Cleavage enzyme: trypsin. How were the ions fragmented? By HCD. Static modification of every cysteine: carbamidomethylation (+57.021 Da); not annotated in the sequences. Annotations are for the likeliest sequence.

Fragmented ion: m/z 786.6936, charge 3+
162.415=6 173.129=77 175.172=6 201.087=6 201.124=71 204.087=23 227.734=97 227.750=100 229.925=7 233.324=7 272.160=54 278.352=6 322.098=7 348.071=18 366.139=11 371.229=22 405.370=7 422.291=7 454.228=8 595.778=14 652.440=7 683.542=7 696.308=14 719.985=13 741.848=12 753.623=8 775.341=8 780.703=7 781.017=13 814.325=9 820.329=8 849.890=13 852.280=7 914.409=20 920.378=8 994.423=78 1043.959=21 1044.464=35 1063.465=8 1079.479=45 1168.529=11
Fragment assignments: 173.13 -> a2 | 201.12 -> b2 | 272.16 -> b3 | 371.23 -> b4 | 595.78 -> b11^2+ | 696.31 -> y19^3+ | 719.99 -> y20^3+ | 741.85 -> y14^2+ | 781.02 -> precursor-NH3^3+ | 849.89 -> y16^2+ | 914.41 -> y17^2+ | 994.42 -> y18^2+ | 1043.96 -> y19^2+ | 1044.46 -> y19^2+ isotope | 1063.47 -> b20^2+ | 1079.48 -> y20^2+ | 1168.53 -> y11
Leading candidate: SLAVCEESSARPGGESHQDQTL
How sure: 90%
Could also be: nothing close
Modifications: only the fixed ones | Chemical formula: C94H152N30O39S | Calculated monoisotopic mass: 2357.0554 Da | Precursor mass error: +1.5 ppm | Explained intensity: 58% | Bonds covered: 8 of 21 | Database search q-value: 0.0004